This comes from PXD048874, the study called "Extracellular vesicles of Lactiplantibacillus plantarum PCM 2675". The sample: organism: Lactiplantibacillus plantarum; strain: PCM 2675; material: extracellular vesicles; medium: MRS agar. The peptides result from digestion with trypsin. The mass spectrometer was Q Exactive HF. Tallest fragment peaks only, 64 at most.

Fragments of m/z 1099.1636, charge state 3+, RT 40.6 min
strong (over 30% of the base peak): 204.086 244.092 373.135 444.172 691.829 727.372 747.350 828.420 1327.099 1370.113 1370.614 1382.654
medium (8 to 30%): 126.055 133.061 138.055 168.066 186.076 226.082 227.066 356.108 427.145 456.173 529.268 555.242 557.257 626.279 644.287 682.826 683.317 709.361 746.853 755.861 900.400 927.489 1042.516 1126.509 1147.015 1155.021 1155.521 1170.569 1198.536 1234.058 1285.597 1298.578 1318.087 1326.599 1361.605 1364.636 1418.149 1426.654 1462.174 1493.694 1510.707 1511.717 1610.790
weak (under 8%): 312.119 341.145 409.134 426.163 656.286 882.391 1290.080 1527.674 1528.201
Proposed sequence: DQEALSGQASGGNDNNQVQPDQDVTPTSGTHK 0.99
Monoisotopic mass: 3294.4621 Da | Precursor mass error: +2.1 ppm | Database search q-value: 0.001 | Observed mass: 3294.469 Da | Termini: one end was not made by the enzyme
What each peak is:
226.08,b2-H2O+
227.07,b2-NH3+
244.09,b2+
341.15,int(QPD)
356.11,b3-NH3+
373.14,b3+
426.16,b4-H2O+
427.15,b4-NH3+
444.17,b4+
456.17,int(PDQD)
529.27,y5+
555.24,int(PDQDV)
557.26,b5+
626.28,b6-H2O+
644.29,b6+
656.29,int(PDQDVT)
682.83,y13-H2O++
683.32,y13-NH3++
691.83,y13++
709.36,y7-H2O+
727.37,y7+
746.85,y14-H2O++
747.35,y14-NH3++
755.86,y14++
828.42,y8+
882.39,b9-H2O+
900.40,b9+
927.49,y9+
1042.52,y10+
1126.51,y21++
1155.02,y22++
1155.52,y22++ isotope
1170.57,y11+
1198.54,y23++
1234.06,y24++
1285.60,y12+
1318.09,y26-NH3++
1326.60,y26++
1327.10,y26++ isotope
1361.61,y27-NH3++
1364.64,y13-H2O+
1370.11,y27++
1370.61,y27++ isotope
1382.65,y13+
1418.15,y28-NH3++
1426.65,y28++
1462.17,y29++
1493.69,y14-NH3+
1510.71,y14+
1511.72,y14+ isotope